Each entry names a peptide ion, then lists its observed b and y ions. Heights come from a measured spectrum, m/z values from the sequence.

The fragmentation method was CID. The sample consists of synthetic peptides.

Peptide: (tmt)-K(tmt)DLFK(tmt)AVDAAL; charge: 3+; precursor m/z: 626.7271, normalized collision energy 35
(559.31,100) [y(6)]
(351.73,50) [b(2)^2]
(745.49,11) [b(7)^2]
(803.00,11) [b(8)^2]
(874.04,11) [b(10)^2]
(488.27,8) [y(5)]
(588.86,8) [y(9)^2]
(838.52,8) [b(9)^2]
(408.27,6) [b(3)^2]
(660.44,6) [b(5)^2]
(695.95,6) [b(6)^2]
(1176.72,6) [y(9)]
(481.81,3) [b(4)^2]

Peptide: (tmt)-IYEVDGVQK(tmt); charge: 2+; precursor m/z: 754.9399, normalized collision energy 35
(660.42,100) [y(4)]
(849.46,64) [b(5)]
(635.36,29) [b(3)]
(343.25,21) [b(1)]
(504.33,21) [y(2)]
(376.28,20) [y(1)]
(734.43,18) [b(4)]
(775.45,17) [y(5)]
(506.32,15) [b(2)]
(874.52,14) [y(6)]
(1166.63,14) [y(8)]
(1005.55,13) [b(7)]
(1003.56,9) [y(7)]
(906.48,6) [b(6)]
(1133.60,5) [b(8)]
(603.40,4) [y(3)]
(330.72,2) [y(4)^2]

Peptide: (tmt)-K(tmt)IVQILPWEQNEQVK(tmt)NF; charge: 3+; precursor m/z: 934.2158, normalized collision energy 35
(577.41,100) [b(6)^2]
(1153.81,78) [b(6)]
(824.42,69) [y(11)^2]
(520.87,38) [b(5)^2]
(464.32,32) [b(4)^2]
(1082.63,29) [b(14)^2]
(1647.83,27) [y(11)]
(783.49,25) [b(9)^2]
(904.55,25) [b(11)^2]
(637.39,24) [y(3)]
(1040.72,22) [b(5)]
(1033.10,19) [b(13)^2]
(847.52,18) [b(10)^2]
(969.07,18) [b(12)^2]
(864.51,16) [y(5)]
(880.96,16) [y(12)^2]
(1107.60,15) [y(7)]
(736.46,13) [y(4)]
(993.56,13) [y(6)]
(1235.66,12) [y(8)]
(400.29,10) [b(3)^2]
(799.58,9) [b(3)]
(625.93,8) [b(7)^2]
(775.89,8) [y(10)^2]
(1364.70,8) [y(9)]
(718.97,7) [b(8)^2]
(587.43,6) [b(1)]
(700.51,5) [b(2)]
(350.76,4) [b(2)^2]
(554.30,4) [y(7)^2]
(1436.94,3) [b(8)]
(1550.78,3) [y(10)]
(294.22,2) [b(1)^2]
(1261.26,2) [b(15)^2]
(1565.98,2) [b(9)]
(1760.92,2) [y(12)]
(280.13,1) [y(2)]
(618.33,1) [y(8)^2]
(682.85,1) [y(9)^2]
(1250.86,1) [b(7)]
(1694.04,1) [b(10)]

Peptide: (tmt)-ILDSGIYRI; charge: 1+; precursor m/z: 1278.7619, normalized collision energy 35
(708.40,100) [y(6)]
(1147.67,21) [b(8)]
(828.50,10) [b(6)]
(571.37,9) [b(3)]
(991.57,9) [b(7)]
(715.42,7) [b(5)]
(823.43,4) [y(7)]
(658.40,3) [b(4)]
(456.34,2) [b(2)]
(621.37,2) [y(5)]
(936.51,1) [y(8)]

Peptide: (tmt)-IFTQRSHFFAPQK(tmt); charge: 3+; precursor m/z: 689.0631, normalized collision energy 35
(601.39,100) [y(3)]
(732.90,86) [b(10)^2]
(861.97,65) [y(12)^2]
(623.85,40) [b(8)^2]
(672.42,33) [y(4)]
(673.88,30) [y(9)^2]
(376.28,25) [y(1)]
(550.31,23) [b(7)^2]
(697.38,23) [b(9)^2]
(819.49,23) [y(5)]
(719.43,19) [b(4)]
(788.43,16) [y(11)^2]
(343.25,15) [b(1)]
(966.56,15) [y(6)]
(845.46,13) [b(12)^2]
(1464.79,8) [b(10)]
(438.27,7) [b(5)^2]
(490.32,7) [b(2)]
(504.33,7) [y(2)]
(301.20,6) [y(3)^2]
(481.78,5) [b(6)^2]
(737.91,5) [y(10)^2]
(875.53,5) [b(5)]
(1103.62,5) [y(7)]
(1190.65,5) [y(8)]
(591.37,4) [b(3)]
(1099.62,4) [b(7)]
(781.43,3) [b(11)^2]
(962.56,3) [b(6)]
(552.31,2) [y(7)^2]
(595.83,2) [y(8)^2]
(1393.76,2) [b(9)]
(1246.69,1) [b(8)]

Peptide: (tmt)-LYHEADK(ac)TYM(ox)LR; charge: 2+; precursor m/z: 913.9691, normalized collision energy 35
(958.48,100) [b(6)]
(869.45,57) [y(6)]
(772.42,36) [b(4)]
(506.32,31) [b(2)]
(343.25,25) [b(1)]
(643.38,21) [b(3)]
(1055.52,19) [y(8)]
(1321.62,17) [y(10)]
(615.32,13) [b(8)^2]
(843.46,13) [b(5)]
(1184.56,13) [y(9)]
(1484.68,13) [y(11)]
(770.37,10) [b(10)^2]
(1128.59,10) [b(7)]
(984.48,7) [y(7)]
(699.35,5) [y(5)]
(1652.82,5) [b(11)]
(742.85,4) [y(11)^2]
(826.91,4) [b(11)^2]
(1229.64,4) [b(8)]
(1392.70,4) [b(9)]
(564.80,3) [b(7)^2]
(598.30,3) [y(4)]
(288.20,2) [y(2)]
(435.24,2) [y(3)]
(479.75,2) [b(6)^2]
(661.31,2) [y(10)^2]
(696.85,2) [b(9)^2]
(1539.74,2) [b(10)]
(592.78,1) [y(9)^2]

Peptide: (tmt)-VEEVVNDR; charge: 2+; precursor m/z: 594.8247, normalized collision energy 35
(1014.53,100) [b(7)]
(686.39,46) [b(4)]
(785.46,43) [b(5)]
(587.32,39) [b(3)]
(860.41,37) [y(7)]
(458.28,29) [b(2)]
(602.33,26) [y(5)]
(731.37,25) [y(6)]
(175.12,20) [y(1)]
(329.24,17) [b(1)]
(899.50,17) [b(6)]
(301.67,14) [y(5)^2]
(503.26,11) [y(4)]
(430.71,8) [y(7)^2]
(290.15,3) [y(2)]
(404.19,3) [y(3)]

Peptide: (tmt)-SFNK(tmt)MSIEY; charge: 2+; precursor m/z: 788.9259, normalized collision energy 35
(698.39,100) [b(8)^2]
(577.33,39) [b(6)^2]
(633.87,35) [b(7)^2]
(533.81,15) [b(5)^2]
(468.29,8) [b(4)^2]
(1113.58,4) [y(7)]
(1260.65,4) [y(8)]
(578.31,3) [b(3)]
(999.54,3) [y(6)]
(317.20,2) [b(1)]
(464.27,2) [b(2)]
(935.57,2) [b(4)]
(1153.64,2) [b(6)]
(1066.61,1) [b(5)]
(1266.73,1) [b(7)]

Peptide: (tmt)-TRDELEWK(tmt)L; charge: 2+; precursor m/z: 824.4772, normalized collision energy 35
(758.93,100) [b(8)^2]
(675.44,62) [y(3)]
(973.52,51) [b(6)]
(602.35,48) [b(3)]
(1046.61,40) [y(6)]
(917.57,30) [y(5)]
(1161.64,20) [y(7)]
(489.36,18) [y(2)]
(731.39,17) [b(4)]
(804.48,13) [y(4)]
(487.32,12) [b(2)]
(1159.59,10) [b(7)]
(659.37,7) [y(8)^2]
(844.47,7) [b(5)]
(331.22,3) [b(1)]
(1317.74,1) [y(8)]

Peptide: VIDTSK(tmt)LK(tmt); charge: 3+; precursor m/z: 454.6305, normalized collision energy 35
(575.37,100) [y(6)^2]
(437.27,42) [b(6)^2]
(489.36,27) [y(2)]
(376.28,20) [y(1)]
(493.81,14) [b(7)^2]
(423.81,13) [y(3)^2]
(467.33,12) [y(4)^2]
(517.85,10) [y(5)^2]
(213.16,9) [b(2)]
(429.23,5) [b(4)]
(328.19,4) [b(3)]
(516.27,3) [b(5)]
(631.91,3) [y(7)^2]

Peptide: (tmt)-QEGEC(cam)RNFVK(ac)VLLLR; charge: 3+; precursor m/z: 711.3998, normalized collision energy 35
(730.43,100) [y(11)^2]
(989.47,67) [b(6)]
(673.34,56) [b(4)]
(866.46,54) [b(12)^2]
(809.91,52) [b(11)^2]
(923.00,42) [b(13)^2]
(823.46,39) [y(13)^2]
(760.38,35) [b(10)^2]
(979.54,27) [b(14)^2]
(783.55,18) [y(6)]
(487.27,16) [b(2)]
(675.33,16) [b(9)^2]
(495.24,13) [b(6)^2]
(613.44,12) [y(5)]
(625.79,11) [b(8)^2]
(794.95,11) [y(12)^2]
(1143.72,11) [y(9)]
(882.61,10) [y(7)]
(887.99,9) [y(14)^2]
(514.37,8) [y(4)]
(515.34,7) [y(8)^2]
(544.29,6) [b(3)]
(650.42,6) [y(10)^2]
(833.37,6) [b(5)]
(1029.68,6) [y(8)]
(401.29,5) [y(3)]
(552.26,5) [b(7)^2]
(358.23,4) [b(1)]
(1349.65,4) [b(9)]
(288.20,3) [y(2)]
(572.37,3) [y(9)^2]
(392.28,2) [y(6)^2]
(441.81,2) [y(7)^2]

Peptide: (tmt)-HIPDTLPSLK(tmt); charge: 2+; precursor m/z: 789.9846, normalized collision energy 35
(1099.66,100) [y(8)]
(480.31,45) [b(2)]
(367.23,35) [b(1)]
(673.44,33) [y(4)]
(887.58,25) [y(6)]
(376.28,22) [y(1)]
(692.39,21) [b(4)]
(1212.74,11) [y(9)]
(906.52,9) [b(6)]
(1203.69,6) [b(9)]
(489.36,4) [y(2)]
(1002.60,4) [y(7)]
(576.39,3) [y(3)]
(577.37,3) [b(3)]
(1003.58,3) [b(7)]
(1090.61,3) [b(8)]
(501.81,2) [y(7)^2]
(602.35,2) [b(9)^2]
(606.87,2) [y(9)^2]
(444.29,1) [y(6)^2]
(545.81,1) [b(8)^2]
(793.44,1) [b(5)]